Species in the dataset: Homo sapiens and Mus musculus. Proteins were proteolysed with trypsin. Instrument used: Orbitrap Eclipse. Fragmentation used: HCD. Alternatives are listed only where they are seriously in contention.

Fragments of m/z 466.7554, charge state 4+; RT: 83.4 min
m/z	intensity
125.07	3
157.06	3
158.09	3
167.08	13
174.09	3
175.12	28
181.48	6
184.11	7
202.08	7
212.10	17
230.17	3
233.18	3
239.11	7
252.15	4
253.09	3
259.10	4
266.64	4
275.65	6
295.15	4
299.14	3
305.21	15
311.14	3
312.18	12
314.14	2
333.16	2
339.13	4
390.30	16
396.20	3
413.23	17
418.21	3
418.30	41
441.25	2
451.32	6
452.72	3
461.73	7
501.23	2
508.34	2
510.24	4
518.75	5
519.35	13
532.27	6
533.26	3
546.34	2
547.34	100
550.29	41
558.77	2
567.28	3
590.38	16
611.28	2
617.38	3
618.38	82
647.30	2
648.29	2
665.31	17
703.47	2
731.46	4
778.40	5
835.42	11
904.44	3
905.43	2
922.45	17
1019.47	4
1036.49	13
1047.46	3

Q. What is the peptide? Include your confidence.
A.
  [TMTpro]-LEAIPNSGLDHTHR (confident)

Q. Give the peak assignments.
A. 175.12 y1, 312.18 y2, 413.23 y3, 550.29 y4, 275.65 y4(2+), 665.31 y5, 333.16 y5(2+), 778.40 y6, 835.42 y7, 418.21 y7(2+), 922.45 y8, 461.73 y8(2+), 1036.49 y9, 518.75 y9(2+), 567.28 y10(2+), 418.30 b1, 547.34 b2, 618.38 b3, 731.46 b4, 158.09 y1-NH3, 295.15 y2-NH3, 396.20 y3-NH3, 532.27 y4-H2O, 533.26 y4-NH3, 266.64 y4-H2O(2+), 647.30 y5-H2O, 648.29 y5-NH3, 904.44 y8-H2O, 905.43 y8-NH3, 452.72 y8-H2O(2+), 1019.47 y9-NH3, 510.24 y9-NH3(2+), 558.77 y10-NH3(2+), 390.30 a1, 519.35 a2, 590.38 a3, 703.47 a4, 174.09 int. NS-CO, 184.11 int. PN-CO, 202.08 int. NS, 212.10 int. PN, 239.11 int. HT, 253.09 int. DH, 259.10 int. NSG, 299.14 int. PNS, 305.21 tag ion

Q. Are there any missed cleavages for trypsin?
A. It has none.